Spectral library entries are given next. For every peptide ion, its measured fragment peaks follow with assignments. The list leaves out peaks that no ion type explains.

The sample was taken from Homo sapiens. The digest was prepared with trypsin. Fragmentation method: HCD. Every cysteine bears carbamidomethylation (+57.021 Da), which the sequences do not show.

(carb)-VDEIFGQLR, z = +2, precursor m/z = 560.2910
120.081 15 imm(F)
143.081 23 b1
158.093 3 y1-NH3
175.119 18 y1
186.087 1 internal GQ
215.138 5 internal EI-CO
217.082 3 internal DE-CO
243.134 2 internal EI
245.076 37 internal DE
258.108 32 b2
271.175 6 y2-NH3
288.202 13 y2
333.155 4 internal FGQ
358.158 4 internal DEI
359.154 4 a3
387.150 25 b3
416.259 2 y3
456.253 4 y4-NH3
473.282 41 y4
500.232 3 b4
603.327 10 y5-NH3
620.350 100 y5
733.436 30 y6
844.464 5 y7-H2O
862.475 17 y7
977.504 38 y8
Assignment confidence: secure

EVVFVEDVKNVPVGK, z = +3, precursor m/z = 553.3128
102.056 9 a1
120.081 100 imm(F)
129.102 41 y1-H2O
130.086 8 y1-NH3
147.113 14 y1
169.134 5 internal VP-CO
186.124 7 y2-H2O
197.129 5 internal VP
201.123 80 a2
204.134 32 y2
211.108 14 b2-H2O
219.149 52 internal VF-CO
229.118 31 b2
247.144 38 internal VF
310.176 14 b3-H2O
344.146 9 internal VED
346.213 5 internal VVF
371.235 5 y7++
400.256 40 y4
420.770 10 y8++
457.246 6 b4-H2O
478.284 7 y9++
491.212 6 internal FVED
533.799 12 y10-H2O++
542.804 31 y10++
592.339 52 y11++
613.368 15 y6
665.872 56 y12++
715.409 21 y13++
741.464 13 y7
840.531 7 y8
955.557 13 y9
1084.600 12 y10
1183.673 5 y11
Assignment confidence: secure

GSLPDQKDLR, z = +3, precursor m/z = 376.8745
117.067 9 a2
145.062 10 b2
173.130 18 internal SL-CO
175.120 14 y1
185.093 6 internal PD-CO
201.125 6 internal SL
213.088 24 internal PD
240.136 18 b3-H2O
288.205 100 y2
291.160 4 y7+++
321.193 15 y5-H2O++
321.685 29 y5-NH3++
330.197 9 y5++
341.148 8 internal PDQ
372.190 5 internal DQK
387.711 11 y6++
403.232 18 y3
427.231 4 y7-H2O++
427.727 4 y7-NH3++
436.238 97 y7++
492.780 14 y8++
531.330 12 y4
584.271 23 internal PDQKD
642.359 5 y5-NH3
659.388 26 y5
697.357 5 internal PDQKDL
774.415 30 y6
871.467 6 y7
Assignment confidence: secure